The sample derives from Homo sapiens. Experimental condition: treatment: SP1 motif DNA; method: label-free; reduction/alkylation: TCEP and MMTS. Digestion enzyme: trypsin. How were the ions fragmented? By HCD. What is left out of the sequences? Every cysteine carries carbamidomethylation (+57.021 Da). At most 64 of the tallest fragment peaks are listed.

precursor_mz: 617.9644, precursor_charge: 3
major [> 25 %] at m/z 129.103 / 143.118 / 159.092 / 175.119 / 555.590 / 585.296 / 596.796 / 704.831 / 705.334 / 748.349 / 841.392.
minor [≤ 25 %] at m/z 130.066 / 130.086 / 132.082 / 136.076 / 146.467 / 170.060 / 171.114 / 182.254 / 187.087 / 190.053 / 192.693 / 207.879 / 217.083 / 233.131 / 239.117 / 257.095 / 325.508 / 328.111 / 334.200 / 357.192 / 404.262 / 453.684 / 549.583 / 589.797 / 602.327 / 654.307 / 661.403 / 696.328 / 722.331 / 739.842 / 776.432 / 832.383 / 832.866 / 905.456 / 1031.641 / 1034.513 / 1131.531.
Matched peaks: 143.118 a2, 159.092 imm. W, 171.114 b2, 175.119 y1, 217.083 internal TD, 357.192 b3, 404.262 y3, 596.796 y10++, 654.307 y11++, 661.403 y5, 696.328 y12-NH3++, 704.831 y12++, 705.334 y12++ isotope, 739.842 y13-NH3++, 748.349 y13++, 776.432 y6, 832.383 y14-H2O++, 832.866 y14-NH3++, 841.392 y14++, 905.456 y7, 1034.513 y8
Best hit: GLWSTDSAEEDKETKR (0.99)
Formula: C77H122N22O31 | Monoisotopic mass: 1850.8646 Da | Precursor mass error: +3.6 ppm | Backbone bonds with an ion: 11 of 15 | Protein: M-phase phosphoprotein 8 (MPHOSPH8, Q99549) | Measured neutral mass: 1850.871 Da